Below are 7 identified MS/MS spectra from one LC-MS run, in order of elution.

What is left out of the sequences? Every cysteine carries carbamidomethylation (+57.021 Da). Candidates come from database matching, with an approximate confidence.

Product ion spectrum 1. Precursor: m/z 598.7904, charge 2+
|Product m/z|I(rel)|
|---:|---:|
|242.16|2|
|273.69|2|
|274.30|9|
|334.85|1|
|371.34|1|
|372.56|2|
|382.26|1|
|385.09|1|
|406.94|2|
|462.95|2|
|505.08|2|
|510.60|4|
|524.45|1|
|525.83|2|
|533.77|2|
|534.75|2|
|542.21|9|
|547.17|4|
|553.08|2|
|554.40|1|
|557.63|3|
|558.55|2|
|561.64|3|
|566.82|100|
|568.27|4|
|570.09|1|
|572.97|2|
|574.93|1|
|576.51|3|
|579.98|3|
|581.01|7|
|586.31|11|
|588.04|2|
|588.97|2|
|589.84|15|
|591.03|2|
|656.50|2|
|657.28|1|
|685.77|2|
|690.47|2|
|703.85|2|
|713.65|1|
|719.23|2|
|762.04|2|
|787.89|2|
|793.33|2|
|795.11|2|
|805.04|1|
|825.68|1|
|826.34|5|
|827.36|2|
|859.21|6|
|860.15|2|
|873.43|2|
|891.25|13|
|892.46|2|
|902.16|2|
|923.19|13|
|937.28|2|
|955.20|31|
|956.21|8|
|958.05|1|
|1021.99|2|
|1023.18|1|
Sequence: IKEM(ox)M(ox)EEVR
How sure: near certain
Mods: oxidation on M4 and oxidation on M5
Formula: C48H85N13O18S2
Cleavages seen: 4 of 8
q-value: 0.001
Organism: Trichococcus patagoniensis
Annotation: 274.30: y2, 542.21: y8++, 589.84: prec-H2O++, 826.34: y6, 827.36: y6 isotope, 923.19: b7, 937.28: y7-H2O, 955.20: y7, 956.21: y7 isotope

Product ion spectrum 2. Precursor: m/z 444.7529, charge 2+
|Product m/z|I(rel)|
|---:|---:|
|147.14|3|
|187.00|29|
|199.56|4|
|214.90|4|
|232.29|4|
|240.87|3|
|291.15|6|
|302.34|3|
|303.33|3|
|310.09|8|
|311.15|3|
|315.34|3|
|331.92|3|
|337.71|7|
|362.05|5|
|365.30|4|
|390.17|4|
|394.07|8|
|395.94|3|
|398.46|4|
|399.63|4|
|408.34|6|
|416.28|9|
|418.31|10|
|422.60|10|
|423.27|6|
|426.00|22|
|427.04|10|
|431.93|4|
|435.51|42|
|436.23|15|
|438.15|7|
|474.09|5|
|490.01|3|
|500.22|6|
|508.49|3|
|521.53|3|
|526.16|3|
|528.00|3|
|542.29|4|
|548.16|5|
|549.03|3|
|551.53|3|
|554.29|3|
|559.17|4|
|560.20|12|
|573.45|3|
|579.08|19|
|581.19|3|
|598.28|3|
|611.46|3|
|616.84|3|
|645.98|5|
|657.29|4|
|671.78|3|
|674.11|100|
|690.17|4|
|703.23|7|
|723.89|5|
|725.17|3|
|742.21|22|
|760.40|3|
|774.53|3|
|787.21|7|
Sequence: TLNHLYK
How sure: near certain
Mods: none
Formula: C41H65N11O11
Cleavages seen: 5 of 6
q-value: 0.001
Organism: Trichococcus patagoniensis
Annotation: 187.00: a2, 214.90: b2, 310.09: y2, 435.51: prec-H2O++, 560.20: y4, 579.08: b5, 674.11: y5, 725.17: b6-NH3, 742.21: b6, 787.21: y6

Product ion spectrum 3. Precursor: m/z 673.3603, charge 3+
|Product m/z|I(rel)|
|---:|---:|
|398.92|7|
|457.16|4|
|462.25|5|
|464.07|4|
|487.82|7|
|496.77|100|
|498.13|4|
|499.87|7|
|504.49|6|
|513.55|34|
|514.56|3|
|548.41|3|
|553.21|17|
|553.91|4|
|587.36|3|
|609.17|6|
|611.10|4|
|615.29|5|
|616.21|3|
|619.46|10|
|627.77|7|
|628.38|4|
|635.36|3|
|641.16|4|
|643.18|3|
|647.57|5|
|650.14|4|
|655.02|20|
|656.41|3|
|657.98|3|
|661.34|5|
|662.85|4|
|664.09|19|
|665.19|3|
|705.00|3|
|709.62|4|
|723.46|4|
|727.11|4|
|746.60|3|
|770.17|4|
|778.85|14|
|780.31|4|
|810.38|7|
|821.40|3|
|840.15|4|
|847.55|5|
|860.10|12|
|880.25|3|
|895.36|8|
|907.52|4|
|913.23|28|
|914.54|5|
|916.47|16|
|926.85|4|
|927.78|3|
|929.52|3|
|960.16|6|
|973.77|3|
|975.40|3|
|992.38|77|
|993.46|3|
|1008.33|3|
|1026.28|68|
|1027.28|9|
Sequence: VSIVKEQELPDGNFSTVR
How sure: near certain
Mods: none
Formula: C88H144N24O30
Cleavages seen: 6 of 17
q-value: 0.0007
Organism: Trichococcus patagoniensis
Annotation: 462.25: y4, 496.77: y9++, 513.55: b9++, 553.21: y10++ or b10-H2O++, 619.46: b11++, 778.85: b14++, 780.31: y7, 860.10: y15++, 895.36: y8, 913.23: b8 or b17-H2O++, 916.47: y16++, 992.38: y9, 993.46: y9 isotope, 1026.28: b9, 1027.28: b9 isotope

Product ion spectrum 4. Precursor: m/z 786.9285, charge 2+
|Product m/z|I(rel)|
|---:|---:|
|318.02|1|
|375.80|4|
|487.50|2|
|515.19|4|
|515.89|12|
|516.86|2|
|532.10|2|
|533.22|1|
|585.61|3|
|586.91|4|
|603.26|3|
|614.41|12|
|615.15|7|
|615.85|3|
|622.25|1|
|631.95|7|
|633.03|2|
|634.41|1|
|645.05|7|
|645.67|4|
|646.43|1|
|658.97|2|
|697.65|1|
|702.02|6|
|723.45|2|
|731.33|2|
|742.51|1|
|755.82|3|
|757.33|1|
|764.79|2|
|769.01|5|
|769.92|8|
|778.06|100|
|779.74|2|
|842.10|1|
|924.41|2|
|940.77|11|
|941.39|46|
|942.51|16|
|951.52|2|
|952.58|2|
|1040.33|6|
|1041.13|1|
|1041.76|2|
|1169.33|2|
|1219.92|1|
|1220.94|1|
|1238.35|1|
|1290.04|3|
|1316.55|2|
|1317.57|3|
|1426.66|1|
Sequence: QQFEVPIQATIGNK
How sure: near certain
Mods: none
Formula: C70H113N19O22
Cleavages seen: 6 of 13
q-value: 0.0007
Organism: Trichococcus patagoniensis
Annotation: 375.80: a3, 515.89: b4-NH3, 516.86: b4-NH3 isotope, 532.10: y5, 603.26: y6, 615.15: b5-NH3, 631.95: b5, 633.03: b5 isotope, 778.06: prec-H2O++, 924.41: y9-NH3, 941.39: y9, 942.51: y9 isotope, 1040.33: y10, 1041.13: y10 isotope, 1169.33: y11, 1316.55: y12

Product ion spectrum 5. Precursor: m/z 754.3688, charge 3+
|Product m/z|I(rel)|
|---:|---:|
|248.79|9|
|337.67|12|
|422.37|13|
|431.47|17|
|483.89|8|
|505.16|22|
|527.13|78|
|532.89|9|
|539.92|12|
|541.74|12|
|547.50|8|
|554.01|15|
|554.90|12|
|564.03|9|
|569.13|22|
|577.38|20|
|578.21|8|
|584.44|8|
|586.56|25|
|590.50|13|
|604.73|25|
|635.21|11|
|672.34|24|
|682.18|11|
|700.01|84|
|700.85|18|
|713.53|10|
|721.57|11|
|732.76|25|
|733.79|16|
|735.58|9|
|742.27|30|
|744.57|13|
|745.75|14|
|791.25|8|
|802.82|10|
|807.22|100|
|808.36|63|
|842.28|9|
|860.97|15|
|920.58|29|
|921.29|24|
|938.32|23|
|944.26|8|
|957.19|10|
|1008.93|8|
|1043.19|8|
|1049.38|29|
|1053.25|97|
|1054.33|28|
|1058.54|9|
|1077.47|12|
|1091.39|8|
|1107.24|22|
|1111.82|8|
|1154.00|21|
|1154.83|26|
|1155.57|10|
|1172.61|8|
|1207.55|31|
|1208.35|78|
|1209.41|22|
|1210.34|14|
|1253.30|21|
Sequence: AGKEGMSVTFVTPNEM(ox)DYLR
How sure: very likely
Mods: oxidation on M16
Formula: C97H153N25O33S2
Cleavages seen: 4 of 19
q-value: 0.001
Organism: Trichococcus patagoniensis
Annotation: 527.13: y8++, 554.01: b11++, 604.73: b12++, 742.27: y12-H2O++ or b8-H2O, 842.28: y6, 1053.25: y8, 1054.33: y8 isotope, 1107.24: b11, 1208.35: b12, 1209.41: b12 isotope, 1253.30: y10

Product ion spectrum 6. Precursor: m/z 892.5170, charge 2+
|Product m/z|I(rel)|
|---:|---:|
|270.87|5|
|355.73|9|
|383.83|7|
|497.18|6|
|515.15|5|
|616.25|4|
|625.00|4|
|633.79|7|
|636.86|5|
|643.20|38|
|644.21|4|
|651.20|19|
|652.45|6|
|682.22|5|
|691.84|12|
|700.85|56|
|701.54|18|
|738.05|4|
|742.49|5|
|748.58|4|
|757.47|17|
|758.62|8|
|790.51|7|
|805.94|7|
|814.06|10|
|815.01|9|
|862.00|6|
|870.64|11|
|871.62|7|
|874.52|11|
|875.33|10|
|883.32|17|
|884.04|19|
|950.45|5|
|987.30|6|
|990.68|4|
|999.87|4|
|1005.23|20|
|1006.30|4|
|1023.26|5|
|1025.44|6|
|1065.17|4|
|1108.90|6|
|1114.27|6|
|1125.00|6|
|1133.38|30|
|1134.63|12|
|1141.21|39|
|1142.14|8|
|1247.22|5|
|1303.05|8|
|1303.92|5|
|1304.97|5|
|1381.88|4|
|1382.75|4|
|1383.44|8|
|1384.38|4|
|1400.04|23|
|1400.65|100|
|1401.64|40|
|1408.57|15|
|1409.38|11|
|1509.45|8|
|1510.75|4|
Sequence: GVNLPGIKTNFPGLTQK
How sure: near certain
Mods: none
Formula: C81H134N22O23
Cleavages seen: 8 of 16
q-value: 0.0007
Organism: Trichococcus patagoniensis
Annotation: 270.87: b3, 383.83: b4, 643.20: y6, 644.21: y6 isotope, 651.20: b7, 691.84: y13-H2O++, 700.85: y13++, 757.47: y14++, 814.06: y15++, 883.32: prec-H2O++, 987.30: y9-H2O, 1005.23: y9, 1006.30: y9 isotope, 1133.38: y10, 1141.21: b11, 1142.14: b11 isotope, 1383.44: y13-NH3, 1384.38: y13-NH3 isotope, 1400.65: y13, 1401.64: y13 isotope, 1408.57: b14, 1409.38: b14 isotope, 1509.45: b15

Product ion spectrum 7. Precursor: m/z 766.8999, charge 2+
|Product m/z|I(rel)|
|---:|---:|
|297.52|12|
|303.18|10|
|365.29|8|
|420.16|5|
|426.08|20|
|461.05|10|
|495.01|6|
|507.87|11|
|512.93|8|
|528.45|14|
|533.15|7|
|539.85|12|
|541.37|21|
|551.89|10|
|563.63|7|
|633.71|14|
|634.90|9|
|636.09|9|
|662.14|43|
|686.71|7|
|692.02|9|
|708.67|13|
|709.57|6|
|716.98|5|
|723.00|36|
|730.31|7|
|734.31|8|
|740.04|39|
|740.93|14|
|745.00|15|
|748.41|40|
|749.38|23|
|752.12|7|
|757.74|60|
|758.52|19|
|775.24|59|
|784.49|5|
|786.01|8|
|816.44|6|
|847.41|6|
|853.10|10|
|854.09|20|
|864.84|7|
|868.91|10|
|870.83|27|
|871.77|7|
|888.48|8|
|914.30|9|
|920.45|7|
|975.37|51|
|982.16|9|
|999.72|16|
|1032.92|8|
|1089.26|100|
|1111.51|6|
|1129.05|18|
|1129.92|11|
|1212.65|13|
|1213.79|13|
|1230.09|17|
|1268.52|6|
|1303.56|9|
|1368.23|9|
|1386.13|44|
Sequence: GGDTINSIIEETGVK
How sure: near certain
Mods: none
Formula: C64H109N17O26
Cleavages seen: 8 of 14
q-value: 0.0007
Organism: Trichococcus patagoniensis
Annotation: 303.18: y3, 426.08: b5-H2O, 533.15: y5, 662.14: y6, 740.04: b8-H2O, 740.93: b8-H2O isotope, 757.74: prec-H2O++, 775.24: y7, 888.48: y8, 975.37: y9, 1089.26: y10, 1111.51: b11-H2O, 1303.56: y12

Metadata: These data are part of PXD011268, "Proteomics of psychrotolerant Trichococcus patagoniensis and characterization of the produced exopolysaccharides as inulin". The biological source of the sample is Trichococcus patagoniensis. Sample details: strain: DSM 18806T; material: cells; treatment: growth at 0 °C; extract: French press lysate, in-gel tryptic digest; fraction: gel slice b. Digestion protease: trypsin. MS instrument: LTQ Orbitrap | fragmentation: CID. Fragment m/z values are accurate only to about 0.5.